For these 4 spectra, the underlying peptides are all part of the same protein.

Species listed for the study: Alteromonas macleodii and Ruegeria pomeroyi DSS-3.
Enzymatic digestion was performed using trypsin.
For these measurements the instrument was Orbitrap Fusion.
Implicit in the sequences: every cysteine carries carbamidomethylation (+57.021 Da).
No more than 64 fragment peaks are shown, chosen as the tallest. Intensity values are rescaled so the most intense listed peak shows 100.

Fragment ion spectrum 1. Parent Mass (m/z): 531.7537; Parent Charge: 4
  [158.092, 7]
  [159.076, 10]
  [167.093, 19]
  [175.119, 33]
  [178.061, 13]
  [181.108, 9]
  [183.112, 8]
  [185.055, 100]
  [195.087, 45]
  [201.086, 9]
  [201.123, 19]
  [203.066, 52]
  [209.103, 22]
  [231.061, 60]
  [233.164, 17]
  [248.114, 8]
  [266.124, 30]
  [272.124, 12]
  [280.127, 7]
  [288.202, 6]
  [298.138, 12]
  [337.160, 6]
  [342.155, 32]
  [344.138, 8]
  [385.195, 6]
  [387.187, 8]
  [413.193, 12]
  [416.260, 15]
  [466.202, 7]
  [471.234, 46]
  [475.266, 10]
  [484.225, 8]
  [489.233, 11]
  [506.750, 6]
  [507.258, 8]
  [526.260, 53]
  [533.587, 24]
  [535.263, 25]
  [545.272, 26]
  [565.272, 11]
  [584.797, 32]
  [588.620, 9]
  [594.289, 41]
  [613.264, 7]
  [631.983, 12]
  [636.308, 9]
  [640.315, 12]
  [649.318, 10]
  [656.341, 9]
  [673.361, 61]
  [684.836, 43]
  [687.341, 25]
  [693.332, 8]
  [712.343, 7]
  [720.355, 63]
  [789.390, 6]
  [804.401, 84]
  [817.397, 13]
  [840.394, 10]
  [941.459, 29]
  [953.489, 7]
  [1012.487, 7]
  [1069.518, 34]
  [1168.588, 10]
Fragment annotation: 158.092 = y(1)-NH3+; 167.093 = internal-GH-CO; 175.119 = y(1)+; 181.108 = internal-HA-CO; 195.087 = internal-GH; 201.086 = internal-AE; 203.066 = a(2)+; 209.103 = internal-HA; 231.061 = b(2)+; 266.124 = internal-GHA; 272.124 = internal-AAE; 288.202 = y(2)+; 337.160 = internal-GHAA; 342.155 = internal-FGH; 413.193 = internal-FGHA; 416.260 = y(3)+; 471.234 = y(7)++; 506.750 = y(8)++; 526.260 = y(14)+++; 535.263 = y(9)++; 545.272 = y(15)+++; 584.797 = y(10)++; 594.289 = y(16)+++; 631.983 = y(17)+++; 640.315 = y(11)-H2O++; 649.318 = y(11)++; 656.341 = y(5)-NH3+; 673.361 = y(5)+; 684.836 = y(12)++; 720.355 = y(13)++; 804.401 = y(6)+; 817.397 = y(15)++; 941.459 = y(7)+; 1069.518 = y(9)+; 1168.588 = y(10)+
Assignment: DDLFGHAAEVGAHMQEQLR (very strong, 99%)

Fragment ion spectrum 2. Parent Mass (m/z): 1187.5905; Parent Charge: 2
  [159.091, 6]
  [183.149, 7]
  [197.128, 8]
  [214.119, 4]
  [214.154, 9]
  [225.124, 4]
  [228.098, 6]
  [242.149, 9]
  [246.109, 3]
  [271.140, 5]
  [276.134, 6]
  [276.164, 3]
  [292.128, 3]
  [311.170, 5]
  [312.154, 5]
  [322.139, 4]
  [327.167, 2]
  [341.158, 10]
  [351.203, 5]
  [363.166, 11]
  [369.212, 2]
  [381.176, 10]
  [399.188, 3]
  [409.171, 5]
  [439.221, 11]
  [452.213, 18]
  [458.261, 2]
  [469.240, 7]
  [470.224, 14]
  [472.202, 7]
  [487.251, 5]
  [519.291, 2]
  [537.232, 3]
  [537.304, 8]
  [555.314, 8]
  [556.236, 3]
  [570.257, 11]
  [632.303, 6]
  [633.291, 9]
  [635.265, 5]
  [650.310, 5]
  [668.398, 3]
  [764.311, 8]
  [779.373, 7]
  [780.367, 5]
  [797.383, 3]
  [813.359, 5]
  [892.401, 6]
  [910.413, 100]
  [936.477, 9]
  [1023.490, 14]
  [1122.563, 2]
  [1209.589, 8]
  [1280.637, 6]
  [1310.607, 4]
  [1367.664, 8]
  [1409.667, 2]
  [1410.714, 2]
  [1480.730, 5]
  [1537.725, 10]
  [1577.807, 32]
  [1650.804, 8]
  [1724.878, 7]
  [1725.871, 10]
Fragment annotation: 159.091 = W immonium; 214.154 = a(2)+; 225.124 = b(2)-NH3+; 228.098 = internal-SSA-H2O; 242.149 = b(2)+; 246.109 = internal-SSA; 311.170 = b(3)-H2O+; 312.154 = b(3)-NH3+; 322.139 = internal-SAY; 341.158 = internal-PGW; 369.212 = internal-PISA; 399.188 = b(4)-NH3+; 409.171 = internal-SSAY; 439.221 = y(3)+; 469.240 = b(5)-H2O+; 470.224 = b(5)-NH3+; 472.202 = internal-PGWM; 487.251 = b(5)+; 555.314 = internal-PISASV; 570.257 = y(4)+; 632.303 = b(6)-H2O+; 633.291 = b(6)-NH3+; 635.265 = internal-PGWMY; 650.310 = b(6)+; 764.311 = internal-PGWMYE; 779.373 = b(7)-H2O+; 780.367 = b(7)-NH3+; 797.383 = b(7)+; 813.359 = y(6)+; 892.401 = y(7)-H2O+; 910.413 = y(7)+; 1023.490 = y(8)+; 1122.563 = y(9)+; 1209.589 = y(10)+; 1280.637 = y(11)+; 1367.664 = y(12)+; 1480.730 = y(13)+; 1577.807 = y(14)+; 1724.878 = y(15)+; 1725.871 = y(15)+ iso1
Assignment: QLSSAYFPISASVIPGWMYEK (very strong, 99%)

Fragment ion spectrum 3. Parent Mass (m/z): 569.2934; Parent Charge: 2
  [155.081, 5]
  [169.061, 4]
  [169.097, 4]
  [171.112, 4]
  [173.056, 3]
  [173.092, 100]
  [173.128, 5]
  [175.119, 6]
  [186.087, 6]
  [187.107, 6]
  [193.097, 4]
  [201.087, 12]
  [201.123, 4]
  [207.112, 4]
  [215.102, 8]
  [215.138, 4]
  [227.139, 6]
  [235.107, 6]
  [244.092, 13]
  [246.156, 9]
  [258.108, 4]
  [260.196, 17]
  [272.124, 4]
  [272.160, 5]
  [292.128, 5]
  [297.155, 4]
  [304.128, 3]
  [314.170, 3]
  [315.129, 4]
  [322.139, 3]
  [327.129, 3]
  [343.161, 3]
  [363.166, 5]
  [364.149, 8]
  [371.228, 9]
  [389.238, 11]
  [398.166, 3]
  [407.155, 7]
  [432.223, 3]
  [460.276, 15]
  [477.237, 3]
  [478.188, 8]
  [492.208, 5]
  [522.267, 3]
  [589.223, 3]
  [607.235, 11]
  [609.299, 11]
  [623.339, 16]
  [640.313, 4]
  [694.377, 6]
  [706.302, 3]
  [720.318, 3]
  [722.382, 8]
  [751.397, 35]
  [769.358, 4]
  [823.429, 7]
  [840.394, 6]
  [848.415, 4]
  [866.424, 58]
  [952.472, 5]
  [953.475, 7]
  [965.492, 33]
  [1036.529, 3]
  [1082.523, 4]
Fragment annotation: 155.081 = b(2)-H2O+; 171.112 = internal-AV; 173.056 = internal-DG; 173.092 = b(2)+; 187.107 = internal-VD-CO; 207.112 = internal-AY-CO; 215.102 = internal-VD; 235.107 = internal-AY; 244.092 = internal-DGA; 260.196 = y(2)+; 272.124 = internal-VDG; 272.160 = b(3)+; 292.128 = internal-GAY; 314.170 = internal-AEL; 343.161 = internal-AVDG; 363.166 = internal-GAYA; 364.149 = internal-YAE; 371.228 = y(3)-H2O+; 389.238 = y(3)+; 407.155 = internal-DGAY; 460.276 = y(4)+; 477.237 = internal-YAEL; 623.339 = y(5)+; 694.377 = y(6)+; 751.397 = y(7)+; 848.415 = y(8)-H2O+; 866.424 = y(8)+; 965.492 = y(9)+; 1036.529 = y(10)+
Assignment: TAVDGAYAELK (very strong, 99%)
Probably mixed in: AEGYTVELAEAHGEAR (3+), giving 175.119 = y(1)+; 201.087 = b(2)+; 246.156 = y(2)+; 258.108 = b(3)+; 432.223 = y(4)+; 640.313 = y(6)+; 769.358 = y(7)+; 840.394 = y(8)+; 953.475 = y(9)+; 1082.523 = y(10)+

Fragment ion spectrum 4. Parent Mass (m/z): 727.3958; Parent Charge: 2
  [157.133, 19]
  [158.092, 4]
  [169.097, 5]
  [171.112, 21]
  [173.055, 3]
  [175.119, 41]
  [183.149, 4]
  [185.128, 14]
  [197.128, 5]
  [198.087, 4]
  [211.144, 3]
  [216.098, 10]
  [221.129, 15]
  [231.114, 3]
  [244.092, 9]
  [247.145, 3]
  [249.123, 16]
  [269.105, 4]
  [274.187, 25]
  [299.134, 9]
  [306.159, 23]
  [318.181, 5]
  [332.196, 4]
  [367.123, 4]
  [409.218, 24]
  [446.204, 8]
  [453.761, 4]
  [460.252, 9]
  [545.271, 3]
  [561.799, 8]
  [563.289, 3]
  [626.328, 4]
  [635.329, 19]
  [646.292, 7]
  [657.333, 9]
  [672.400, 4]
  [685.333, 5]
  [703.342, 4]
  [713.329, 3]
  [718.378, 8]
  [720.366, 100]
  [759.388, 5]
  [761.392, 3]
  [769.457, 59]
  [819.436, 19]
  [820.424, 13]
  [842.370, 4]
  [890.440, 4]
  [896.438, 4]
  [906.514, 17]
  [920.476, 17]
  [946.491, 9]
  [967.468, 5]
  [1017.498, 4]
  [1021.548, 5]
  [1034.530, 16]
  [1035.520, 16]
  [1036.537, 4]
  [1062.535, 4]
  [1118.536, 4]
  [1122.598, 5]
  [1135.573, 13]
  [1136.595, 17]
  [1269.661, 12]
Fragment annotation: 157.133 = a(2)+; 158.092 = y(1)-NH3+; 175.119 = y(1)+; 185.128 = b(2)+; 274.187 = y(2)+; 332.196 = b(3)+; 453.761 = y(8)++; 460.252 = y(4)+; 561.799 = y(10)++; 626.328 = y(11)-H2O++; 635.329 = y(11)++; 657.333 = a(6)+; 672.400 = y(6)+; 685.333 = b(6)+; 769.457 = y(7)+; 906.514 = y(8)+; 1021.548 = y(9)+; 1122.598 = y(10)+; 1269.661 = y(11)+
Assignment: AIFTDHPLVGEVR (very strong, 99%)
Probably mixed in: AVFTNTVPVDAYR (2+), giving 171.112 = b(2)+; 318.181 = b(3)+; 409.218 = y(3)+; 720.366 = y(6)+; 819.436 = y(7)+; 1034.530 = y(9)+; 1135.573 = y(10)+

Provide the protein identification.
Aminotransferase, class III family (SPO1166, Q5LU89, Ruegeria pomeroyi).

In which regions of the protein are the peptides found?
QLSSAYFPISASVIPGWMYEK (275-295), DDLFGHAAEVGAHMQEQLR (332-350), AIFTDHPLVGEVR (351-363), TAVDGAYAELK (433-443).

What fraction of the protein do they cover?
Coverage by residue: 64 of 450 (14%).